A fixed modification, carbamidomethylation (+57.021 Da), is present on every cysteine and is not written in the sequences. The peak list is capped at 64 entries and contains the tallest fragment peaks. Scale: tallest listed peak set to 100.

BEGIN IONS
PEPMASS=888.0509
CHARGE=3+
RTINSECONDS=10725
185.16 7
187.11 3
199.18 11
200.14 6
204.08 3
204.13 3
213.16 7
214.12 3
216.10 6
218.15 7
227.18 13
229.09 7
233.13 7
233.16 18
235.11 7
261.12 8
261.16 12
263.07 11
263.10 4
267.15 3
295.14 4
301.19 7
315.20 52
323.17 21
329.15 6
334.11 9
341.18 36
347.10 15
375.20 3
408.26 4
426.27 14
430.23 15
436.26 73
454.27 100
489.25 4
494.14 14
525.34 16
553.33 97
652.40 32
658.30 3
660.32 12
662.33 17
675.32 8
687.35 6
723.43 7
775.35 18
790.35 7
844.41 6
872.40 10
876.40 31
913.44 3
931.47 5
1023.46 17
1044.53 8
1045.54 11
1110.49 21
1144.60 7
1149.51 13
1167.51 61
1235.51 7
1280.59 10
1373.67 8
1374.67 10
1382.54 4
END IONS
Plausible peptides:
* LFNNWDVCADM[Oxidation]IGSFTDTEDPAK (prob. 0.99)
PTMs: oxidation on M11
Chemical formula: C115H168N28O41S2
Intensity explained: 38%
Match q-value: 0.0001
Protein match: Retinol binding protein 4 (RBP4, H0ZEM3)
Position in protein: 103-125
Observed mass: 2661.131 Da
Annotated peaks: 218.15 -> y2, 315.20 -> y3, 430.23 -> y4, 660.32 -> y6, 775.35 -> y7, 876.40 -> y8, 1023.46 -> y9, 1110.49 -> y10, 1167.51 -> y11, 1280.59 -> y12, 261.16 -> b2, 375.20 -> b3, 489.25 -> b4, 675.32 -> b5, 790.35 -> b6, 1235.51 -> b10, 1382.54 -> b11, 200.14 -> y2-H2O, 1149.51 -> y11-H2O, 658.30 -> b5-NH3, 872.40 -> b7-NH3, 233.16 -> a2, 334.11 -> internal ADM[Oxidation], 347.10 -> internal CAD, 494.14 -> internal CADM[Oxidation]

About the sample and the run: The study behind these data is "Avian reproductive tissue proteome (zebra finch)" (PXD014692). This one is from Taeniopygia guttata. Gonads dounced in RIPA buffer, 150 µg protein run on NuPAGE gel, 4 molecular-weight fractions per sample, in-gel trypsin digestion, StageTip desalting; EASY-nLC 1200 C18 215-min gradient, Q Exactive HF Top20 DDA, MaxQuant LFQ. Sample conditions: run type: fraction series; extract: RIPA buffer protein extract, SDS-PAGE in-gel tryptic digest. Proteolysis was carried out with trypsin. Fragmentation was carried out by HCD.